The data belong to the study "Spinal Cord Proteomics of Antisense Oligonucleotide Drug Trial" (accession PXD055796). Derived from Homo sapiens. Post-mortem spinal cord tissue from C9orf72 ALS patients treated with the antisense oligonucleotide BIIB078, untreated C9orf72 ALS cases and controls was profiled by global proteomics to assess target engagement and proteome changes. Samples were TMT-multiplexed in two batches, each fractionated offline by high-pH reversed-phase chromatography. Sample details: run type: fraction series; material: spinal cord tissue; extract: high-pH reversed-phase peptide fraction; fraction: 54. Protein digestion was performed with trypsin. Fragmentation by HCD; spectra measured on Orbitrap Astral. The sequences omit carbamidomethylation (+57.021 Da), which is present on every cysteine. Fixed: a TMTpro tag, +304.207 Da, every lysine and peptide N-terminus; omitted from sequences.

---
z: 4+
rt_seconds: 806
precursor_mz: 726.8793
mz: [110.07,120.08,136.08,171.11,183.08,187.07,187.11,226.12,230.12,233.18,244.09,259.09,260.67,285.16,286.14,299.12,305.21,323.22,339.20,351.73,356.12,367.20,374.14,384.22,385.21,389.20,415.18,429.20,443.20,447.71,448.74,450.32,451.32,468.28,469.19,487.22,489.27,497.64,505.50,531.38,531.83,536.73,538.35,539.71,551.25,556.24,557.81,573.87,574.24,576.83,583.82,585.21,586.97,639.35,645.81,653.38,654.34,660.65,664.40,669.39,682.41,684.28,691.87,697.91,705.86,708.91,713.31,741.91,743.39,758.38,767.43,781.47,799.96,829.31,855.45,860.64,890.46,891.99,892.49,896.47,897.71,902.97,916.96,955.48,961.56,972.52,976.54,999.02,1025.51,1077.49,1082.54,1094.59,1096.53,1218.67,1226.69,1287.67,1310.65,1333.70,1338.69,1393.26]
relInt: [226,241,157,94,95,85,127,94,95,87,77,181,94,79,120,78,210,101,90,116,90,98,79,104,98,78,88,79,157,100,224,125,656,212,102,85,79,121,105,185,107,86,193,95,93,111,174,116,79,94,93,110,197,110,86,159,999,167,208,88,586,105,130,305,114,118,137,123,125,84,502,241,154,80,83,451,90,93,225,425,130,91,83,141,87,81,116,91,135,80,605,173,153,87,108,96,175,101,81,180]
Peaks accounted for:
451.32	y1 +K
538.35	y2 +S
682.41	y4 +GS
781.47	y5 +V
691.87	y11++
855.45	y14++ +DVL
468.28	b1 +Y
654.34	b3 +GE
767.43	b4 +L
896.47	b5 +E
1025.51	b6 +E
1082.54	b7 +G
1310.65	b9 +ID
260.67	y2-H2O++
664.40	y4-H2O
902.97	y15-H2O++
285.16	int GNL
286.14	int GID
384.22	int GNLV
385.21	int GIDV
415.18	int EGID
429.20	int GELE
136.08	Y immonium
305.21	whole tag
Candidates:
1. YGELEEGIDVLDSDGNLVGSSK (0.99)
Chemical formula: C113[13C]14H204N26[15N]4O46 | Calculated monoisotopic mass: 2903.4897 Da | Mass error: -0.6 ppm | Cleavages seen: 13 of 21 | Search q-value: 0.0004 | Source protein: Sideroflexin-5 (SFXN5, Q8TD22) | Position in protein: 221-242 | Organism: Homo sapiens | Neutral mass: 2903.488 Da